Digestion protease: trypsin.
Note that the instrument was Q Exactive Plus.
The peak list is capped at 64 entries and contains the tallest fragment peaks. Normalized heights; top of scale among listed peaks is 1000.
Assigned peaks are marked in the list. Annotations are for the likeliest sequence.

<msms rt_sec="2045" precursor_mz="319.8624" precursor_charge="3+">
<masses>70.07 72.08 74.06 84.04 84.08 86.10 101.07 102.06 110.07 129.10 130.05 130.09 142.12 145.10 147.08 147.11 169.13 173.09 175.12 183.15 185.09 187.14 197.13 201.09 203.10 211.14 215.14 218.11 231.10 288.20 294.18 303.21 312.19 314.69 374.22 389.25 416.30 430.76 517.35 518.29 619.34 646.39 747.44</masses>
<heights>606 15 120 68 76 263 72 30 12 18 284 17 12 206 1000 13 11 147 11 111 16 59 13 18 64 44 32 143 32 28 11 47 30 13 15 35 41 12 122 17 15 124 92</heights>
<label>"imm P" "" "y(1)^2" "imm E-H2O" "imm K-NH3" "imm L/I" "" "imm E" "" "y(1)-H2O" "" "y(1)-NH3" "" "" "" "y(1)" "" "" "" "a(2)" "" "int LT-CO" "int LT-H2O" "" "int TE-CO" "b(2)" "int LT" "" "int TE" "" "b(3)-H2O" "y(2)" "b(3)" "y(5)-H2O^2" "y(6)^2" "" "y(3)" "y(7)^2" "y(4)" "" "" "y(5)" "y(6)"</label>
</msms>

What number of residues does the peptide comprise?
The peptide has 8 residues.

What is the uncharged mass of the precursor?
That works out to 956.565 Da: (m/z − 1.00728) × 3.

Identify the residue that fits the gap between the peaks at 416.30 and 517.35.
The step is 101.05; threonine (T) has residue mass 101.05 and matches it.

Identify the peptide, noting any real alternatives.
PLTETIRK (prob. 0.99)

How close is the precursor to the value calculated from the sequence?
Error in ppm: -0.1 (calculated m/z 319.8624).

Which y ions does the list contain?
y1, y2, y3, y4, y5, y6 and y7.

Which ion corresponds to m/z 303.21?
m/z 303.21 corresponds to y(2), i.e. the last 2 residues (RK), charge 1+.